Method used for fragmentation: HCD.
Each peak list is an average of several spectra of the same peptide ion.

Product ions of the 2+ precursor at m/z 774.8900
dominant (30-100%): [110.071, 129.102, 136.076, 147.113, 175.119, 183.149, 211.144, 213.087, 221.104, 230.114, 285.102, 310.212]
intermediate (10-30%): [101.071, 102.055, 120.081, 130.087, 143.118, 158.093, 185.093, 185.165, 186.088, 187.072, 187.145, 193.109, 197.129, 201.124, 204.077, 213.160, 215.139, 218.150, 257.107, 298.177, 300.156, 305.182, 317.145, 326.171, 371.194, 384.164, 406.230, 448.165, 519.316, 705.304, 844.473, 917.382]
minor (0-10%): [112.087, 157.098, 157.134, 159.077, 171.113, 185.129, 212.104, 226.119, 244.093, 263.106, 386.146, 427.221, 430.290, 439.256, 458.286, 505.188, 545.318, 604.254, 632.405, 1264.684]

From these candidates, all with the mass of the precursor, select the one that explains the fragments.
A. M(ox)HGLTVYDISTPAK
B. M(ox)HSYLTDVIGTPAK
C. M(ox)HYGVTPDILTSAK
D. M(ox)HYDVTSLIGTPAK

The answer is C. The counts of b and y ions that match are 4 for A, 4 for B, 14 for C and 5 for D.

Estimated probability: 99%
Annotated peaks: 147.113 -> y1; 218.150 -> y2; 305.182 -> y3; 406.230 -> y4; 519.316 -> y5; 632.405 -> y6; 844.473 -> y8; 1264.684 -> y12; 285.102 -> b2; 448.165 -> b3; 505.188 -> b4; 604.254 -> b5; 705.304 -> b6; 917.382 -> b8; 129.102 -> y1-H2O; 130.087 -> y1-NH3; 201.124 -> y2-NH3; 221.104 -> b2-CH4SO; 384.164 -> b3-CH4SO; 257.107 -> a2; 298.177 -> internal VTP; 326.171 -> internal PDI; 427.221 -> internal TPDI; 439.256 -> internal PDIL; 110.071 -> H immonium; 136.076 -> Y immonium